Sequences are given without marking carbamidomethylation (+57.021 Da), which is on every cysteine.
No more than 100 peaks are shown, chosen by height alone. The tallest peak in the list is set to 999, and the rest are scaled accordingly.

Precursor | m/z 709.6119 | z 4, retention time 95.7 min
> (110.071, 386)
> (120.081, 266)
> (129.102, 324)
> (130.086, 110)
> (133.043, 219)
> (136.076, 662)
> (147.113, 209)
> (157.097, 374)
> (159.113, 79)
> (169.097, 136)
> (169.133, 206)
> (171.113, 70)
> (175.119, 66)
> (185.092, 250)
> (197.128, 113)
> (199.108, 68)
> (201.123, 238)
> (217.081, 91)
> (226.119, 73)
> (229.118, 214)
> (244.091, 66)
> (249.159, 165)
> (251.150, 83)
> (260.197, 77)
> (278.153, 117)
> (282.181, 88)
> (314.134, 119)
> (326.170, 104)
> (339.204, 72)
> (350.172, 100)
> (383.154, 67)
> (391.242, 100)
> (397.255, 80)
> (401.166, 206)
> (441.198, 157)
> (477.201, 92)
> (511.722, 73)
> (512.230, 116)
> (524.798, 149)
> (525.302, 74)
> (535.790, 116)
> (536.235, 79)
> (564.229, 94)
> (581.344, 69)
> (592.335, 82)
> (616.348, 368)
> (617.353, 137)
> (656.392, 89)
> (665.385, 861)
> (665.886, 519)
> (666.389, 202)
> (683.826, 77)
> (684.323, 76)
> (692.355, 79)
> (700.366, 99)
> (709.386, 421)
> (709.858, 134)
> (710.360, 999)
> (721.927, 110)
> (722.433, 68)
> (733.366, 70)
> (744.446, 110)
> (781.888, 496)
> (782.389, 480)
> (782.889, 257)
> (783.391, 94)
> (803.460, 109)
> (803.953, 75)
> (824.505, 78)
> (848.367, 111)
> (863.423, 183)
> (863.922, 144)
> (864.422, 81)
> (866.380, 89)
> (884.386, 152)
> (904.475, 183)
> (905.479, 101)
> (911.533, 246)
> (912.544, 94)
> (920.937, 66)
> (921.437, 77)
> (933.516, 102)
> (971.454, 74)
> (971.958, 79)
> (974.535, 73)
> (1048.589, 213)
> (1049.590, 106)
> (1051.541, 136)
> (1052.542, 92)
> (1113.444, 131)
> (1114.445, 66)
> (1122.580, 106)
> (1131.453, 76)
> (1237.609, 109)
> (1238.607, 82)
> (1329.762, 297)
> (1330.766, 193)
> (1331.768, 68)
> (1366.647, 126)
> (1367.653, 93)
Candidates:
  VETVHCSACSVYIPALHSSVQLHLK (confidence 99%)
Precursor error: -0.8 ppm; Matched intensity: 41%; Bonds covered: 13 of 24; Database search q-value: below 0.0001; Precursor neutral mass: 2834.418 Da; Order not fixed by the main ion series: V1-E2, T3-A8, C9-S10, P14-A15, S19-L22
What each peak is: 110.071 -> imm(H) | 129.102 -> y1-H2O | 130.086 -> y1-NH3 | 133.043 -> imm(C(cam)) | 136.076 -> imm(Y) | 147.113 -> y1 | 201.123 -> a2 | 229.118 -> b2 | 260.197 -> y2 | 282.181 -> internal IPA | 350.172 -> internal SVY | 397.255 -> y3 | 524.798 -> y9^2 | 525.302 -> y9^2 isotope | 581.344 -> y10^2 | 665.385 -> y12^2 | 665.886 -> y12^2 isotope | 666.389 -> y12^2 2nd isotope | 721.927 -> y13^2 | 722.433 -> y13^2 isotope | 803.460 -> y14^2 | 824.505 -> y7 | 866.380 -> b8-H2O | 884.386 -> b8 | 911.533 -> y8 | 912.544 -> y8 isotope | 1048.589 -> y9 | 1049.590 -> y9 isotope | 1113.444 -> b10-H2O | 1114.445 -> b10-H2O isotope | 1131.453 -> b10 | 1329.762 -> y12 | 1330.766 -> y12 isotope | 1331.768 -> y12 2nd isotope
Probable second peptide in the scan: SPTDYPVEDAFCKPQLMK, charge 3, m/z 709.34; its peaks: 185.092 -> b2 | 278.153 -> y2 | 401.166 -> b4 | 564.229 -> b5 | 616.348 -> y5 | 744.446 -> y6 | 904.475 -> y7 | 1051.541 -> y8 | 1122.580 -> y9 | 1237.609 -> y10 | 1366.647 -> y11

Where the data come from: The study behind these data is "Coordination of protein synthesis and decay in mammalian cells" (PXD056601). The sample was prepared from Mus musculus. Cleavage enzyme: trypsin. Fragmentation: HCD; instrument: Orbitrap Exploris 480.